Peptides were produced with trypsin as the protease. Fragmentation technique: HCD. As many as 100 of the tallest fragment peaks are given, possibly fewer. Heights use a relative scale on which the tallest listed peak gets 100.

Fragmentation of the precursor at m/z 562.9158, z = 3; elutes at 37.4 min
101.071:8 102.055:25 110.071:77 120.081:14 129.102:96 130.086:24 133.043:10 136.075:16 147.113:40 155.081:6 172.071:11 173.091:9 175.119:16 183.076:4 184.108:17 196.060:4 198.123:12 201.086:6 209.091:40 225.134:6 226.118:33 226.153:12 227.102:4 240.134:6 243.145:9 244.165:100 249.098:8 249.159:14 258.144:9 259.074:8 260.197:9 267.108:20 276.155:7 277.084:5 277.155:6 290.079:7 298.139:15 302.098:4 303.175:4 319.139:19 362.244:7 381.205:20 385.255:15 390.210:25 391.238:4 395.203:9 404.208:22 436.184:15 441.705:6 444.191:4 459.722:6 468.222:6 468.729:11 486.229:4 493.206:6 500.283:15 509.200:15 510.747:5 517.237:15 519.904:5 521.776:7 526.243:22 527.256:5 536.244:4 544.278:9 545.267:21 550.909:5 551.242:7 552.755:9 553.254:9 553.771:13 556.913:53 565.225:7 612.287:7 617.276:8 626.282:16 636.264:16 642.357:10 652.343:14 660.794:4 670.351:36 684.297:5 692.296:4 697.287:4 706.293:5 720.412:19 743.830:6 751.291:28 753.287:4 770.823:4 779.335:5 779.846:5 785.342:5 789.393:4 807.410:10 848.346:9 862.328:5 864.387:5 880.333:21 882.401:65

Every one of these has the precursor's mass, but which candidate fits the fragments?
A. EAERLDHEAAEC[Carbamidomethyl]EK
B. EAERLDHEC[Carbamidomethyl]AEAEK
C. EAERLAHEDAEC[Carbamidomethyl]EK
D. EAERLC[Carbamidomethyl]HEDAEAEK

Option C: EAERLAHEDAEC[Carbamidomethyl]EK. Matches (b and y ions) = 12 for A, 7 for B, 19 for C and 7 for D.

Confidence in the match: high
Matched peaks:
| m/z | ion |
|---|---|
| 102.055 | a1 |
| 110.071 | imm H |
| 129.102 | y1-H2O |
| 130.086 | y1-NH3 |
| 133.043 | imm C(cam) |
| 147.113 | y1 |
| 173.091 | a2 |
| 183.076 | b2-H2O |
| 201.086 | b2 |
| 249.098 | internal-HE-H2O |
| 258.144 | y2-H2O |
| 267.108 | internal-HE |
| 276.155 | y2 |
| 290.079 | internal-EC[Carbamidomethyl] |
| 395.203 | b7-H2O++ |
| 404.208 | b7++ |
| 436.184 | y3 |
| 459.722 | b8-H2O++ |
| 468.222 | b4-H2O |
| 468.729 | b8++ |
| 486.229 | b4 |
| 509.200 | y8++ |
| 517.237 | b9-H2O++ |
| 519.904 | y13+++ |
| 526.243 | b9++ |
| 552.755 | b10-H2O++ |
| 553.254 | b10-H2O++ M+1 |
| 556.913 | prec-H2O+++ |
| 565.225 | y4 |
| 617.276 | b11-H2O++ |
| 626.282 | b11++ |
| 636.264 | y5 |
| 642.357 | a6 |
| 652.343 | b6-H2O |
| 670.351 | b6 |
| 697.287 | b12-H2O++ |
| 706.293 | b12++ |
| 743.830 | y12++ |
| 751.291 | y6 |
| 770.823 | b13++ |
| 789.393 | b7-H2O |
| 807.410 | b7 |
| 862.328 | y7-H2O |
| 880.333 | y7 |